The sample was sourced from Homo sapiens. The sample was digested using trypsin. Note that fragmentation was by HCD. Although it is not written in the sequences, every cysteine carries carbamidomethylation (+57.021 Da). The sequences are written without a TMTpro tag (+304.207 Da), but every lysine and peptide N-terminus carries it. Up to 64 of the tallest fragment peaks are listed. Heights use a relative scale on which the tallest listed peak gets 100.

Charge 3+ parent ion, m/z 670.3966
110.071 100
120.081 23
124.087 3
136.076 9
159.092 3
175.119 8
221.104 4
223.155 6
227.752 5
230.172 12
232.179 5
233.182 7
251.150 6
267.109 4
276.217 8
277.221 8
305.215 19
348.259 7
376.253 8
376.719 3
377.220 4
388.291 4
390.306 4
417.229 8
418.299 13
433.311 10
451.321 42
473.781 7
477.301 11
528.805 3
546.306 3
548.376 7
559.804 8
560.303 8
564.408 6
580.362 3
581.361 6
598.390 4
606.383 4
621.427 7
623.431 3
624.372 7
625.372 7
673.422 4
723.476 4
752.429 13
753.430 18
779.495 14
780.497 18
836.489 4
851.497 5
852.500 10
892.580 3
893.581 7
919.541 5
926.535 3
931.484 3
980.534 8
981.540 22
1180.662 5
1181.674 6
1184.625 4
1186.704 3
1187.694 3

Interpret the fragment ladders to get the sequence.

The neutral mass is 2008.168 Da for the 3+ precursor at m/z 670.3966.

y series, C-terminal residue first, counted from water plus a proton (19.018):
y1 451.321: +432.303 = K(+304.21)
y2 564.408: +113.087 = L/I
y3 621.427: +57.019 = G
y5 779.495: +158.068 = a gap, perhaps A + S, or G + T
y6 892.580: +113.085 = L/I
Delta mass, final y ion to intact peptide (MH+): 1116.60 = an unresolved gap

Start at 1.007 (a proton) and follow the b series from the N-terminus:
b1 376.253: +375.246 = A with the terminal +304.21
b2 477.301: +101.048 = T
b3 624.372: +147.071 = F
b4 752.429: +128.057 = Q
b5 851.497: +99.068 = V
b6 980.534: +129.037 = E

Between the cleavages of b 980.534 and y 892.580, by the precursor mass: 137.07 = H

Combined: ATFQVEHL<gap 158.068>GLK. These steps give only the mass of each gap. Each L may be isoleucine.

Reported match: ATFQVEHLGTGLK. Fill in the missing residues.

The gap of 158.068 is GT, calculated 158.069.
The whole peptide comes to 2008.160 Da, against 2008.168 measured.

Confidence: very high
Fragment assignments:
ion	m/z
Imm-H	110.071
Imm-F	120.081
internal HL-CO	223.155
internal HL	251.150
internal EH	267.109
intact tag	305.215
a1+	348.259
b1+	376.253
y1-H2O+	433.311
y1+	451.321
b2+	477.301
y2+	564.408
y3+	621.427
b3+	624.372
b4+	752.429
y5+	779.495
b5+	851.497
y6+	892.580
b6+	980.534